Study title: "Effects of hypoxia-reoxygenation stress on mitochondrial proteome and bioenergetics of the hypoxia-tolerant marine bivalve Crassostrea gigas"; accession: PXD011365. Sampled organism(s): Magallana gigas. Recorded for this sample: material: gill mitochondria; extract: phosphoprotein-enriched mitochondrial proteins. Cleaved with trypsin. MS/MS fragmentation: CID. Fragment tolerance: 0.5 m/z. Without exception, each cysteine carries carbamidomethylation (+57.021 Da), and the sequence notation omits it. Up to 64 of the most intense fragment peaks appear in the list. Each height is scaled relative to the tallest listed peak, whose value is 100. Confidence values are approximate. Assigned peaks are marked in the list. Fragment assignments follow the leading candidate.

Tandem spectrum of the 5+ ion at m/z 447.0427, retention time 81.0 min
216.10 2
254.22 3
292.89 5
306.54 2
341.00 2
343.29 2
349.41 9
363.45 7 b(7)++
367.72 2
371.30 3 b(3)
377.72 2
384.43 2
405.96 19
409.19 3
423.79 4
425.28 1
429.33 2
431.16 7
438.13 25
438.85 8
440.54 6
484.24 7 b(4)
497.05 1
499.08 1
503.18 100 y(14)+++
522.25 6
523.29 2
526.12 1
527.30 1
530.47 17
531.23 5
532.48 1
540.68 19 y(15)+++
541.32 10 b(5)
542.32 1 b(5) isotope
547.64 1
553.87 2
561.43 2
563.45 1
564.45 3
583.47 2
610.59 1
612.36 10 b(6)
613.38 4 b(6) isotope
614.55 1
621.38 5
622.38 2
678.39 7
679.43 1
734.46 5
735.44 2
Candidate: IKELGALGMVHAEN[Deamidated]GHLIAEK [65%]; other [35%]
Measured neutral mass: 2230.177 Da